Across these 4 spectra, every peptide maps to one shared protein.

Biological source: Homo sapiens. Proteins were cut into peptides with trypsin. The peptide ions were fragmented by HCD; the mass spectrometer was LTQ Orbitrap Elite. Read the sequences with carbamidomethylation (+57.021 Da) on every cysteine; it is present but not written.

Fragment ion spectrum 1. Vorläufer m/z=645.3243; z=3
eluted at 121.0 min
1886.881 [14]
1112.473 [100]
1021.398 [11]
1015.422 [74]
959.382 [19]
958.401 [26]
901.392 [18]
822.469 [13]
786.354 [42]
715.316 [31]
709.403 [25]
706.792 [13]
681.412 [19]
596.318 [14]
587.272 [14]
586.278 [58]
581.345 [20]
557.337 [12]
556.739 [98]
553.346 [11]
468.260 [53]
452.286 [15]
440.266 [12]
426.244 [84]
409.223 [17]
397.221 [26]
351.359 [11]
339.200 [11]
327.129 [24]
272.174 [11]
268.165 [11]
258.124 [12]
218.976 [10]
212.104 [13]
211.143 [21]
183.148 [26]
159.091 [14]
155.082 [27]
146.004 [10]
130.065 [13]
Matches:
1. AGLPLWALPGGDAECPGPR 99%
Labelled peaks: [(272.174, "y2"), (426.244, "y4"), (586.278, "y5"), (715.316, "y6"), (786.354, "y7"), (901.392, "y8"), (958.401, "y9"), (1015.422, "y10"), (1112.473, "y11"), (556.739, "y11^2"), (339.200, "b4"), (452.286, "b5"), (709.403, "b7"), (409.223, "y4-17"), (155.082, "int(PG)"), (183.148, "int(LP-28)"), (211.143, "int(LP)"), (212.104, "int(PGG)"), (258.124, "int(WA)"), (268.165, "int(GLP)"), (327.129, "int(PGGD)"), (397.221, "int(PLW)"), (468.260, "int(PLWA)"), (581.345, "int(PLWAL)"), (159.091, "Imm-W")]

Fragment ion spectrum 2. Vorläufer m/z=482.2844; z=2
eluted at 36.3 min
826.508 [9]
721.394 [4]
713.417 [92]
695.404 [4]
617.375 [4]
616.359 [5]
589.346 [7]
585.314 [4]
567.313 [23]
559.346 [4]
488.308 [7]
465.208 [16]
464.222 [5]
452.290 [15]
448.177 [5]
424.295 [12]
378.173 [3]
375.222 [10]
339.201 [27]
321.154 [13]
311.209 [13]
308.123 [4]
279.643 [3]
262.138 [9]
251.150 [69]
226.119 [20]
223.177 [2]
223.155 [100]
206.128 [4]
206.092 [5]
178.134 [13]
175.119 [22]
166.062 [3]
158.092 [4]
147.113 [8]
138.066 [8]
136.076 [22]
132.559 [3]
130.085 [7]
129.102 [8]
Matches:
1. HLPGALLDK 99%
Labelled peaks: [(147.113, "y1"), (262.138, "y2"), (375.222, "y3"), (488.308, "y4"), (559.346, "y5"), (616.359, "y6"), (713.417, "y7"), (826.508, "y8"), (251.150, "b2"), (589.346, "b6"), (129.102, "y1-18"), (130.085, "y1-17"), (695.404, "y7-18"), (223.155, "a2"), (226.119, "int(PGA)"), (339.201, "int(LPGA)"), (452.290, "int(PGALL)"), (567.313, "int(PGALLD)")]

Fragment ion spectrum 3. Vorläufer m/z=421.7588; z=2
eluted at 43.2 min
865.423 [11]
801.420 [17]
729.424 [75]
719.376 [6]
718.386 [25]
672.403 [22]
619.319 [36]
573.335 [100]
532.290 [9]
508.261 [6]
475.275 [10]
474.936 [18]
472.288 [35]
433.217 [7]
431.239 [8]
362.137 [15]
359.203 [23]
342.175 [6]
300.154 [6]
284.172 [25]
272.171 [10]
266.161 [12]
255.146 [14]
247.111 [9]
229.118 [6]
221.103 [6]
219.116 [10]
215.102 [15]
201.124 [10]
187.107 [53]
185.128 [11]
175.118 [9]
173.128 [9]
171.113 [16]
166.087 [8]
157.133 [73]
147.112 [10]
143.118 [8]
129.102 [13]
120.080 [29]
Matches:
1. LGVTLSPR 99%
Labelled peaks: [(175.118, "y1"), (272.171, "y2"), (359.203, "y3"), (472.288, "y4"), (573.335, "y5"), (672.403, "y6"), (729.424, "y7"), (171.113, "b2"), (255.146, "y2-17"), (342.175, "y3-17"), (143.118, "a2"), (173.128, "int(VT-28)"), (201.124, "int(VT)")]

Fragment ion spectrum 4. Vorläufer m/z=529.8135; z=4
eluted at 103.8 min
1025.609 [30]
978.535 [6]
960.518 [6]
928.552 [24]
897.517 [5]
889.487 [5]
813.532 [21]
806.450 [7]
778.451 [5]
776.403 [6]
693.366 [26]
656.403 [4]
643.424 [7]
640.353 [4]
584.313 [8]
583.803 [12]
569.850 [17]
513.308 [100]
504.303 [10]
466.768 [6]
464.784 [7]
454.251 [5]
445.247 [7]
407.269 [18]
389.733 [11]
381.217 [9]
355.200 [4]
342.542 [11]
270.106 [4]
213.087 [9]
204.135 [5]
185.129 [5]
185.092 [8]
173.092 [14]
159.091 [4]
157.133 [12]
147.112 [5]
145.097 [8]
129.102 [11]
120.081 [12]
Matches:
1. LALHSNGLTALPDGLLRGLGK 99%
Labelled peaks: [(147.112, "y1"), (204.135, "y2"), (643.424, "y6"), (813.532, "y8"), (407.269, "y8^2"), (928.552, "y9"), (464.784, "y9^2"), (1025.609, "y10"), (513.308, "y10^2"), (342.542, "y10^3"), (569.850, "y11^2"), (185.129, "b2"), (693.366, "b7"), (806.450, "b8"), (454.251, "b9^2"), (978.535, "b10"), (129.102, "y1-18"), (504.303, "y10-18^2"), (889.487, "b9-18"), (445.247, "b9-18^2"), (960.518, "b10-18"), (157.133, "a2"), (778.451, "a8"), (145.097, "int(TA-28)"), (173.092, "int(TA)"), (185.092, "int(PD-28)"), (213.087, "int(PD)"), (270.106, "int(PDG)")]

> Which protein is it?
Platelet glycoprotein V (GP5, P40197).

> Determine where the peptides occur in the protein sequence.
HLPGALLDK (112-120), LGVTLSPR (319-326), LALHSNGLTALPDGLLRGLGK (344-364), AGLPLWALPGGDAECPGPR (458-476).

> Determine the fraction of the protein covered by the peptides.
Residues covered: 57; residues in the protein: 560; coverage: 10%.